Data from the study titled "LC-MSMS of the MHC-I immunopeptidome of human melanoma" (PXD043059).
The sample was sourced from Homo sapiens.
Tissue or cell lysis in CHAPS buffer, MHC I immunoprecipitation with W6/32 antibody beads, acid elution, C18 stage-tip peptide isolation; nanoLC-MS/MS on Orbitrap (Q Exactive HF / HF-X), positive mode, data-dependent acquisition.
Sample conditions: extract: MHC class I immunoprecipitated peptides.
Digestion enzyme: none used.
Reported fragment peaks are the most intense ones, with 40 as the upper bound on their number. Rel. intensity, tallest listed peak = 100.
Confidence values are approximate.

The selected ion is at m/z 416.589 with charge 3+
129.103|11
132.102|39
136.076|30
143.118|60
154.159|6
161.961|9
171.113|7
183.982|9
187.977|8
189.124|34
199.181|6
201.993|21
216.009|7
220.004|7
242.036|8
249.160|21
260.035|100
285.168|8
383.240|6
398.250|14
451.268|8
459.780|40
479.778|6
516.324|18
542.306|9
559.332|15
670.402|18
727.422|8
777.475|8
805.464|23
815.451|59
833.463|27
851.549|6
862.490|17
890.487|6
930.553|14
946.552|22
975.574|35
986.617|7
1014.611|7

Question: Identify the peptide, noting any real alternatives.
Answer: RQLGSKYILGI
Confidence: high, 99%
Competing matches: nothing close

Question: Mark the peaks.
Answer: 132.102 = y1 | 189.124 = y2 | 285.168 = b2 | 398.250 = b3 | 542.306 = b5 | 670.402 = b6 | 833.463 = b7 | 946.552 = b8 | 171.113 = y2-H2O | 815.451 = b7-H2O | 136.076 = Imm-Y

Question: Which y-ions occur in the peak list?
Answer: y1 and y2.

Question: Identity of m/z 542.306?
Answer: The peak at m/z 542.306 is assigned to b5, which represents the first 5 residues (RQLGS), charge 1+.

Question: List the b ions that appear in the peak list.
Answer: b2, b3, b5, b6, b7 and b8.

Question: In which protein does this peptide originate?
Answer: 3-hydroxy-3-methylglutaryl-coenzyme A reductase (HMGCR, P04035), residues 84 to 94.